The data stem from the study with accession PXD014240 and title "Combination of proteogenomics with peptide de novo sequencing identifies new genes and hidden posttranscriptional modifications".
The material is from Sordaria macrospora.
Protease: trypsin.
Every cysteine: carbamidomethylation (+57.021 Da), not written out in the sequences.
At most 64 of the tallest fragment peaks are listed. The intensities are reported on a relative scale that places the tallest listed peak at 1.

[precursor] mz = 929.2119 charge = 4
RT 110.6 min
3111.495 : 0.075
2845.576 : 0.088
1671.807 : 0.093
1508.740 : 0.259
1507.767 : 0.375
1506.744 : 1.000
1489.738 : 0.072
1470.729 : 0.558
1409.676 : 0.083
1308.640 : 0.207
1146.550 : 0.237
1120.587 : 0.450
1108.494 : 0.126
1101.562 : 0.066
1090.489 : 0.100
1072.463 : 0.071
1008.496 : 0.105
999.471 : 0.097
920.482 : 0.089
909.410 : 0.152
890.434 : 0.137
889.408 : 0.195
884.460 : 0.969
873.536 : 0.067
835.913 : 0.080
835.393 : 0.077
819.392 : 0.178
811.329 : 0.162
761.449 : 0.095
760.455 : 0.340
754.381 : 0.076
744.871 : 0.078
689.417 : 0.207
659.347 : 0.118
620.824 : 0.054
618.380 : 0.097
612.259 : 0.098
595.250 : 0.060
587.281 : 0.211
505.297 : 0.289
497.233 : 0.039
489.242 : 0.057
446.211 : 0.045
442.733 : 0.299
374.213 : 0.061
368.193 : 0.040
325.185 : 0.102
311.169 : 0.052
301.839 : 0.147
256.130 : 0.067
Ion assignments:
y5: 505.297
y6 +I: 618.380
y7 +A: 689.417
y8 +A: 760.455
y9 +I: 873.536
y11 +SC: 1120.587
y15: 1506.744
b7: 811.329
b10 +PSL: 1108.494
y15-NH3: 1489.738
y15-H2O²⁺: 744.871
b10-H2O: 1090.489
internal-PTG: 256.130
internal-PVAND: 497.233
internal-PVANDD: 612.259
Interpretation: LADCYSTPSLPVANDDVLLYPTGMSCIAAISSAIK [0.90]
Modifications: only the fixed ones
Chemical formula: C162H261N39O54S3
Precursor mass error: +3.9 ppm
Matched intensity: 36%
Bond coverage: 9 of 34
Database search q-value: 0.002
Protein match: Cystathionine gamma-synthase (SMACR_09398, A0A8S8ZEG7)
Residues: 238-272
Protein's organism: Sordaria macrospora
Measured neutral mass: 3712.818 Da
Order not fixed by the main ion series: L1-T7, P8-L10, P11-Y20, P21-M24, S25-C26, S31-K35